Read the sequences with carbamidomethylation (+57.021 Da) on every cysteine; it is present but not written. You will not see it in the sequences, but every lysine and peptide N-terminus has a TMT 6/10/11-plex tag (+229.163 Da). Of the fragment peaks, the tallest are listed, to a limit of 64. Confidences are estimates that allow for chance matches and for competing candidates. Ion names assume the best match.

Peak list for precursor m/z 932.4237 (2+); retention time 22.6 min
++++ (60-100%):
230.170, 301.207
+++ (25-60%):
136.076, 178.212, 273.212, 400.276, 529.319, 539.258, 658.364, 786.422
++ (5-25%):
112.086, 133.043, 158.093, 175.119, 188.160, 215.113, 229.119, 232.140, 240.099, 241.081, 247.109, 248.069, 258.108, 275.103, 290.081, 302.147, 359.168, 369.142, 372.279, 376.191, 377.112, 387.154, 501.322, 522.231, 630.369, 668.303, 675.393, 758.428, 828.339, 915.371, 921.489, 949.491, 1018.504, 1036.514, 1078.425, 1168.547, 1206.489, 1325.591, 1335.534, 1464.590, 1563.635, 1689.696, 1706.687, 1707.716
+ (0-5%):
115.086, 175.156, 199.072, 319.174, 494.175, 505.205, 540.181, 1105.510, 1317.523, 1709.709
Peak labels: 230.170 cleaved tag, 301.207 b1, 273.212 a1, 175.119 y1, 158.093 y1-NH3, 376.191 y4, 133.043 immonium C(cam), 112.086 immonium R-NH3, 232.140 y2, 359.168 y4-NH3, 522.231 y10-NH3++, 1563.635 y15, 215.113 y2-NH3, 302.147 y3-NH3, 319.174 y3
Peptide: AGDGNCNMEGRPGSGR
Confidence in the match: 0.90
Competing matches: nothing close
Mods: only the fixed ones | Elemental formula: C68[13C]4H119N26[15N]O27S2 | Monoisotopic mass: 1862.8315 Da | Share of listed intensity explained: 36% | Backbone bonds with an ion: 5 of 15 | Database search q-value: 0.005 | Protein: Polyhomeotic-like 2 (Drosophila) (Phc2, B2KFW6) | Location: 296-311 | Taxon: Mus musculus | Precursor neutral mass: 1862.833 Da

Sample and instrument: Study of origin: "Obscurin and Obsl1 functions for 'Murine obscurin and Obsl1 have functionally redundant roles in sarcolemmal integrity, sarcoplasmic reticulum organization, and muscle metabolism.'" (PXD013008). This sample is of Mus musculus origin. Recorded for this sample: run type: fraction series; material: soleus muscle. Proteolysis: trypsin. Fragmentation: HCD; instrument: LTQ Orbitrap Elite.